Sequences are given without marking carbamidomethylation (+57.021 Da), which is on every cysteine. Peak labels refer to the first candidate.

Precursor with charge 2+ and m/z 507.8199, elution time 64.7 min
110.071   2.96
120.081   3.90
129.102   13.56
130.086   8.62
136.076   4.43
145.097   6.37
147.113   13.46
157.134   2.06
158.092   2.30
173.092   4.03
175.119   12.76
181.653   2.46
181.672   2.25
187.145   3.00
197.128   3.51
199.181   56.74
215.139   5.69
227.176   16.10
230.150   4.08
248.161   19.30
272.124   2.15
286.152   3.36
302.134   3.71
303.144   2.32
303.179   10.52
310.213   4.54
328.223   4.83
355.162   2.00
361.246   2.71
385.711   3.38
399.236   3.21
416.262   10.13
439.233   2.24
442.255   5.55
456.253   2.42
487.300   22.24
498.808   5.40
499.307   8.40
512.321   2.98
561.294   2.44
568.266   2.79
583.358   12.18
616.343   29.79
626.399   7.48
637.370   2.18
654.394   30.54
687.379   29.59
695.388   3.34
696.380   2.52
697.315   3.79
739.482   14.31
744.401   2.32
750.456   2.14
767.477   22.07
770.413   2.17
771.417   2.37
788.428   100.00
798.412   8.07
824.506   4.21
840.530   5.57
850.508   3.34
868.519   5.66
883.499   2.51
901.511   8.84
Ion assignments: 147.113 [y1 +K], 248.161 [y2 +T], 361.246 [y3 +L], 286.152 [b2 +RE], 399.236 [b3 +L], 512.321 [b4 +L], 583.358 [b5 +A], 654.394 [b6 +A], 767.477 [b7 +L], 129.102 [y1-H2O], 130.086 [y1-NH3], 230.150 [y2-H2O], 637.370 [b6-NH3], 750.456 [b7-NH3], 626.399 [a6], 739.482 [a7], 499.307 [precursor-NH3 2+]
Proposed peptides:
1) RELLAALTK: 0.99
PTMs: none
Elemental formula: C45H83N13O13
Monoisotopic mass: 1013.6233 Da
Precursor mass error: +1.9 ppm
Cleavages seen: 7 of 8
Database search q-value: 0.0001
Likely interfering peptide: LLTAEALGAR [z=2] - 175.119 [y1], 227.176 [b2], 303.179 [y3], 328.223 [b3], 416.262 [y4], 487.300 [y5], 616.343 [y6], 687.379 [y7], 788.428 [y8], 901.511 [y9]

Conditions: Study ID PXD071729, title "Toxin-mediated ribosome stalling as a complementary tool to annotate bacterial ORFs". The origin of the sample is Mycobacterium tuberculosis H37Rv. The digest was prepared with trypsin. Measured on Orbitrap Eclipse.